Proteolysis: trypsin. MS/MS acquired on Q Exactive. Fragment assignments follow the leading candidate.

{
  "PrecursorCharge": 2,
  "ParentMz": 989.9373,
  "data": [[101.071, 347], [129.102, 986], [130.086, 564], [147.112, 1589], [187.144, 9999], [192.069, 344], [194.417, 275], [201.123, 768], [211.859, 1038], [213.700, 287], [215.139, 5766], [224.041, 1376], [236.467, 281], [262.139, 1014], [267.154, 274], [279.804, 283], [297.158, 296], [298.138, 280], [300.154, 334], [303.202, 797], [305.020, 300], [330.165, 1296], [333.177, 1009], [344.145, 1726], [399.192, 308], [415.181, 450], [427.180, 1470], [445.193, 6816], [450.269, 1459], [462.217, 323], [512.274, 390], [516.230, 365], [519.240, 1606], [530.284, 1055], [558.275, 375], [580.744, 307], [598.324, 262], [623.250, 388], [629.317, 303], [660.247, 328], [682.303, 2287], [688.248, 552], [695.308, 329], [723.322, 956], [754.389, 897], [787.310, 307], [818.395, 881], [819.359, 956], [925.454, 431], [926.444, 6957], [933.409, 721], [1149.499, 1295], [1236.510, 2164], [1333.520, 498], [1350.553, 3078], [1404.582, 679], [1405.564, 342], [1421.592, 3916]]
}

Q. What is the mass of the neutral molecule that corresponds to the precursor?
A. 1977.860 Da, calculated as (m/z − 1.00728) × 2.

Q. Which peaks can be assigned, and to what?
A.
- y1-H2O+, 129.102
- y1-NH3+, 130.086
- y1+, 147.112
- a2+, 187.144
- b2+, 215.139
- y2+, 262.139
- internal-DIA, 300.154
- b3+, 330.165
- y3+, 333.177
- internal-IDD, 344.145
- internal-DDIA, 415.181
- b4-H2O+, 427.180
- b4+, 445.193
- y4+, 462.217
- y5+, 519.240
- a5+, 530.284
- b5+, 558.275
- b6+, 629.317
- y6+, 682.303
- y7+, 819.359
- y8+, 933.409
- y11+, 1236.510
- y12-NH3+, 1333.520
- y12+, 1350.553
- y13+, 1421.592

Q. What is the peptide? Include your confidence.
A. TIDDIANSTDNHYGEADK
Confidence: 0.99
Lower-ranked matches: none

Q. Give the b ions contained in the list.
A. b2, b3, b4, b5 and b6.